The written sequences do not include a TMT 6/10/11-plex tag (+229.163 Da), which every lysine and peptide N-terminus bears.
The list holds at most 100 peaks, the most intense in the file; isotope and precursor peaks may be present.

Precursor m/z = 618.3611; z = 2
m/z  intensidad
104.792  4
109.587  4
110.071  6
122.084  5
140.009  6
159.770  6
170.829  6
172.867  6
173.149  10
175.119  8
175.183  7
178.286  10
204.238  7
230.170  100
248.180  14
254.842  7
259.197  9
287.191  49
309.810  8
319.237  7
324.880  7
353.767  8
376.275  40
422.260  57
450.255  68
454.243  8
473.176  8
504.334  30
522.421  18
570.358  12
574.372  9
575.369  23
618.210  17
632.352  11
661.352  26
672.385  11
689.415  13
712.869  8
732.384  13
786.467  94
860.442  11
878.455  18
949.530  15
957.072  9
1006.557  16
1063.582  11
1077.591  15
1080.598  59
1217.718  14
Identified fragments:
376.28 y1 +K
504.33 y2 +Q
575.37 y3 +A
689.42 y4 +N
786.47 y5 +P
949.53 y6 +Y
287.19 b1 +G
450.26 b2 +Y
661.35 b4 +PN
732.38 b5 +A
860.44 b6 +Q
672.39 y4-NH3
259.20 a1
422.26 a2
230.17 cleaved tag
Possible sequences:
- GYPNAQK [99%]
Mods: only the fixed ones
Molecular formula: C50[13C]8H92N12[15N]2O15
Calculated mass: 1234.7076 Da
Matched intensity: 60%
From protein: UV radiation resistance associated (UVRAG, A0A8C0SW64)
Protein positions: 170-176
Species: Canis lupus

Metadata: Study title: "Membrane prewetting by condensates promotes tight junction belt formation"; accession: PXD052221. Sample from Canis lupus familiaris. Time-resolved APEX2 proximity proteomics of ZO-1 in MDCK-II cells after a calcium switch, to follow how tight junction composition changes during belt assembly. Samples are compared with the calcium-depleted state (time zero) using TMT10plex labelling. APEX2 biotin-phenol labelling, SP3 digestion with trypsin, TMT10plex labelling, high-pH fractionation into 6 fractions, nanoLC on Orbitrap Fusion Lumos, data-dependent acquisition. Conditions of this sample: strain: MDCK-II. The digestion used trypsin. Note that the instrument was Orbitrap Fusion Lumos.